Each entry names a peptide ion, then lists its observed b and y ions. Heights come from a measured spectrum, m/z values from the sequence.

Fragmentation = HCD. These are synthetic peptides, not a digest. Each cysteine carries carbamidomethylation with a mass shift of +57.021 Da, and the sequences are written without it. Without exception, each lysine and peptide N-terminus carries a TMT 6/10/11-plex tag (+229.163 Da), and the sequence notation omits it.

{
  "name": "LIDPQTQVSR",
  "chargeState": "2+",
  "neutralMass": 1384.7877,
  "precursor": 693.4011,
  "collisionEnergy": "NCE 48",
  "ions": {"175.12": [43, "y1"], "262.15": [12, "y2"], "343.25": [67, "b1"], "361.22": [6, "y3"], "456.34": [23, "b2"], "489.28": [5, "y4"], "571.37": [100, "b3"], "590.33": [6, "y5"], "668.42": [5, "b4"], "718.38": [2, "y6"], "796.48": [7, "b5"], "815.44": [77, "y7"], "897.52": [2, "b6"]}
}

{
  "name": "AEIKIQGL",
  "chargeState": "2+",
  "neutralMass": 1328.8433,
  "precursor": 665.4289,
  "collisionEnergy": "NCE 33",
  "ions": {"189.12": [1, "y2"], "301.21": [16, "b1"], "317.18": [3, "y3"], "430.25": [27, "b2"], "450.80": [34, "b4(2+)"], "507.34": [49, "b5(2+)"], "515.33": [3, "y7(2+)"], "543.33": [13, "b3"], "571.37": [100, "b6(2+)"], "599.88": [32, "b7(2+)"], "787.52": [13, "y5"], "900.61": [17, "y6"], "1013.68": [3, "b5"], "1029.65": [12, "y7"]}
}

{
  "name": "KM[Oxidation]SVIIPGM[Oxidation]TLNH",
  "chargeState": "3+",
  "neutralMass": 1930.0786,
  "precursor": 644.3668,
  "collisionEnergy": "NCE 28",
  "ions": {"156.08": [100, "y1"], "270.12": [42, "y2"], "294.22": [4, "b1(2+)"], "367.74": [3, "b2(2+)"], "383.20": [6, "y3"], "393.18": [5, "y7(2+)"], "411.25": [5, "b3(2+)"], "460.79": [15, "b4(2+)"], "484.25": [4, "y4"], "517.33": [34, "b5(2+)"], "573.87": [87, "b6(2+)"], "587.43": [2, "b1"], "622.40": [4, "b7(2+)"], "631.29": [7, "y5"], "650.91": [14, "b8(2+)"], "688.31": [1, "y6"], "724.42": [15, "b9(2+)"], "774.95": [18, "b10(2+)"], "785.36": [14, "y7"], "831.49": [11, "b11(2+)"], "888.51": [16, "b12(2+)"], "898.45": [2, "y8"], "920.56": [2, "b4"], "1011.53": [2, "y9"], "1033.65": [5, "b5"], "1146.73": [18, "b6"]}
}

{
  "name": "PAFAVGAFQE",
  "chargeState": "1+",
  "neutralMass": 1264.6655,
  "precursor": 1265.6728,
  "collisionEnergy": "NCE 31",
  "ions": {"398.26": [40, "b2"], "545.33": [57, "b3"], "616.37": [100, "b4"], "715.43": [65, "b5"], "772.46": [48, "b6"], "843.49": [51, "b7"], "990.56": [23, "b8"], "1118.62": [17, "b9"]}
}

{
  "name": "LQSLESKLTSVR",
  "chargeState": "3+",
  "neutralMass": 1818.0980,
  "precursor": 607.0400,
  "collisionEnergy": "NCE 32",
  "ions": {"175.12": [100, "y1"], "274.19": [38, "y2"], "510.32": [50, "y7(2+)"], "574.85": [12, "y8(2+)"], "575.35": [12, "y5"], "622.88": [25, "b7(2+)"], "674.90": [12, "y10(2+)"], "679.43": [25, "b8(2+)"], "729.95": [12, "b9(2+)"], "773.47": [25, "b10(2+)"], "800.47": [25, "b5"], "823.00": [38, "b11(2+)"]}
}

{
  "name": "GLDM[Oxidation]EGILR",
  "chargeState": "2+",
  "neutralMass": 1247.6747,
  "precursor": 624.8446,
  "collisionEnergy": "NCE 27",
  "ions": {"175.12": [50, "y1"], "458.31": [42, "y4"], "515.30": [100, "b3"], "734.39": [42, "y6"], "791.38": [17, "b5"], "848.40": [8, "b6"], "961.49": [17, "b7"], "962.50": [8, "y8"], "1074.57": [17, "b8"]}
}

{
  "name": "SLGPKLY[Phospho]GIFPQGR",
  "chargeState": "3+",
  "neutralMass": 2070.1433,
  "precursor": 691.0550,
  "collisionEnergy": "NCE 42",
  "ions": {"175.12": [59, "y1"], "229.13": [3, "y4(2+)"], "232.14": [34, "y2"], "317.20": [100, "b1"], "360.20": [8, "y3"], "430.29": [48, "b2"], "457.25": [91, "y4"], "471.31": [48, "b5(2+)"], "487.31": [43, "b3"], "527.85": [24, "b6(2+)"], "584.36": [2, "b4"], "604.32": [31, "y5"], "649.37": [12, "b7(2+)"], "677.88": [31, "b8(2+)"], "717.40": [7, "y6"], "734.42": [20, "b9(2+)"], "774.43": [24, "y7"], "792.93": [7, "y11(2+)"], "807.96": [8, "b10(2+)"], "821.44": [7, "y12(2+)"], "877.98": [3, "y13(2+)"], "949.02": [5, "b13(2+)"], "1017.46": [8, "y8"], "1130.54": [7, "y9"]}
}

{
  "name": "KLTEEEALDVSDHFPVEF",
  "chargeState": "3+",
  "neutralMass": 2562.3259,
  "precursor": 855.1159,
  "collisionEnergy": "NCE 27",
  "ions": {"166.09": [11, "y1"], "295.13": [10, "y2"], "401.28": [3, "b3(2+)"], "465.80": [5, "b4(2+)"], "491.25": [69, "y4"], "530.33": [13, "b5(2+)"], "594.85": [18, "b6(2+)"], "630.37": [20, "b7(2+)"], "638.32": [19, "y5"], "686.91": [16, "b8(2+)"], "744.42": [55, "b9(2+)"], "775.38": [6, "y6"], "793.96": [18, "b10(2+)"], "837.47": [11, "b11(2+)"], "894.99": [100, "b12(2+)"], "963.51": [59, "b13(2+)"], "1037.05": [60, "b14(2+)"], "1076.50": [5, "y9"], "1135.11": [7, "b16(2+)"], "1372.81": [5, "b8"]}
}

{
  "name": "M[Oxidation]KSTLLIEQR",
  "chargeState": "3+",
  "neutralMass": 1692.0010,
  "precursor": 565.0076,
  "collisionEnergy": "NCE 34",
  "ions": {"175.12": [28, "y1"], "303.18": [100, "y2"], "367.74": [2, "b2(2+)"], "377.21": [1, "b1"], "411.25": [4, "b3(2+)"], "432.22": [3, "y3"], "461.78": [8, "b4(2+)"], "518.32": [16, "b5(2+)"], "545.30": [7, "y4"], "574.86": [39, "b6(2+)"], "631.40": [22, "b7(2+)"], "658.39": [27, "y5"], "658.91": [17, "y9(2+)"], "695.92": [43, "b8(2+)"], "759.95": [6, "b9(2+)"], "771.47": [7, "y6"], "872.52": [4, "y7"], "959.55": [4, "y8"]}
}

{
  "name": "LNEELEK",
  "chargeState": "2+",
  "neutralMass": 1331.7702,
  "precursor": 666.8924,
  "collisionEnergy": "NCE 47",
  "ions": {"343.25": [70, "b1"], "376.28": [100, "y1"], "457.30": [52, "b2"], "505.32": [34, "y2"], "586.34": [46, "b3"], "618.40": [20, "y3"], "715.38": [57, "b4"], "747.45": [8, "y4"], "828.47": [12, "b5"], "876.49": [4, "y5"], "957.51": [6, "b6"], "990.53": [4, "y6"]}
}

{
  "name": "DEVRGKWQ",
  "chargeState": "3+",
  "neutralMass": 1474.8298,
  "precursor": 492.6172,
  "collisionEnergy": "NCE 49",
  "ions": {"147.08": [17, "y1"], "333.16": [9, "y2"], "345.20": [100, "b1"], "365.21": [7, "b4(2+)"], "393.72": [2, "b5(2+)"], "474.24": [92, "b2"], "501.81": [5, "y6(2+)"], "566.33": [5, "y7(2+)"], "573.31": [19, "b3"], "690.41": [2, "y3"], "729.41": [2, "b4"], "747.44": [6, "y4"], "786.43": [17, "b5"]}
}

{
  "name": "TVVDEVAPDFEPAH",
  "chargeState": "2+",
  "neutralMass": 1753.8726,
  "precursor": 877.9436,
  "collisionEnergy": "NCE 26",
  "ions": {"156.08": [53, "y1"], "227.11": [5, "y2"], "324.17": [100, "y3"], "331.22": [5, "b1"], "430.29": [7, "b2"], "453.21": [5, "y4"], "529.35": [5, "b3"], "600.28": [12, "y5"], "644.38": [14, "b4"], "773.42": [9, "b5"], "812.36": [12, "y7"], "872.49": [19, "b6"], "883.39": [5, "y8"], "943.53": [37, "b7"], "1111.51": [2, "y10"], "1155.61": [12, "b9"], "1302.68": [2, "b10"], "1431.72": [19, "b11"], "1599.81": [5, "b13"]}
}

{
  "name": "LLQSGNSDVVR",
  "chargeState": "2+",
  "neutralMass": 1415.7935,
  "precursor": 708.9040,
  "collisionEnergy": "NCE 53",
  "ions": {"175.12": [100, "y1"], "274.19": [13, "y2"], "343.25": [86, "b1"], "373.26": [41, "y3"], "456.34": [43, "b2"], "488.28": [4, "y4"], "575.31": [2, "y5"], "584.40": [23, "b3"], "671.43": [6, "b4"], "728.45": [5, "b5"], "746.38": [2, "y7"], "833.41": [2, "y8"], "842.49": [3, "b6"], "1044.55": [2, "b8"]}
}